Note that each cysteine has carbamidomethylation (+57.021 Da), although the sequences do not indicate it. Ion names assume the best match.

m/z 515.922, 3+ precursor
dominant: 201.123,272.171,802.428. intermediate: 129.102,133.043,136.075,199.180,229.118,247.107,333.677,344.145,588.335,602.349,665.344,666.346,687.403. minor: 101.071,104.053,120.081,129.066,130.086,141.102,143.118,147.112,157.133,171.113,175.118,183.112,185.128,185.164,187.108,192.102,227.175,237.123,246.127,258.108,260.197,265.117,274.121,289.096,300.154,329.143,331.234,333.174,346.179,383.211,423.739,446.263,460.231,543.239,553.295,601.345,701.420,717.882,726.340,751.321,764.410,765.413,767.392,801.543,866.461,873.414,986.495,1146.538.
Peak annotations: y1 (175.118), y2 (272.171), b2 (129.066), b3 (289.096), b7-H2O (751.321), a2 (101.071), immonium F (120.081), immonium C(cam) (133.043), immonium Y (136.075)
Rank 1: GACIFGYYVKDPR
Est. probability: 0.50
Runners-up: other 0.50

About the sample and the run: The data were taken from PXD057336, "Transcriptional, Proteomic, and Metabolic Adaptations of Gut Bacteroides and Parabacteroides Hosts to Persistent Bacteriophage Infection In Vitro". The proteins were cleaved with trypsin. Spectra were acquired by HCD fragmentation; the instrument was Orbitrap Exploris 480.